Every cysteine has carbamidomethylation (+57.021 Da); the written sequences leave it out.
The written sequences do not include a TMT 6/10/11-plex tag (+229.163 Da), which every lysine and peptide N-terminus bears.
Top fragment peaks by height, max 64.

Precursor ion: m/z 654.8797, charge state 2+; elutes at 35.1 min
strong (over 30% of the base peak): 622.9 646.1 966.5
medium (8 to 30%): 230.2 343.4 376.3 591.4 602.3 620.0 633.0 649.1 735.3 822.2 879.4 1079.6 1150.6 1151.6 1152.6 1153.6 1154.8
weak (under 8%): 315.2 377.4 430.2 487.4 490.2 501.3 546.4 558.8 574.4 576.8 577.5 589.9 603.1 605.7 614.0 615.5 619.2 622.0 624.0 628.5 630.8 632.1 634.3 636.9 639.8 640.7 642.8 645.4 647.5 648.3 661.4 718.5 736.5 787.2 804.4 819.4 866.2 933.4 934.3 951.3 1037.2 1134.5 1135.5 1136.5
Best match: LSGSSGTNK - 0.99
Modified residues: only the fixed ones | Precursor mass error: -0.2 ppm | Intensity explained: 37% | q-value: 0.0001 | Neutral mass: 1307.745 Da | Order not fixed by the main ion series: none
Ion assignments:
  315.2 a1
  343.4 b1
  376.3 y1
  377.4 y1 M+1
  430.2 b2
  487.4 b3
  490.2 y2
  546.4 a4
  591.4 y3
  646.1 prec-H2O(2+)
  648.3 y4
  661.4 b5
  735.3 y5
  736.5 y5 M+1
  804.4 y6-H2O
  819.4 b7
  822.2 y6
  879.4 y7
  933.4 b8
  934.3 b8 M+1
  966.5 y8

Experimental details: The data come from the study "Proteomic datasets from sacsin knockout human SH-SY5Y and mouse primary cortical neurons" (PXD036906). Species of origin: Mus musculus. The proteins were cleaved with trypsin. Fragmented by CID. Low-resolution MS/MS; allow 0.5 m/z on fragment masses.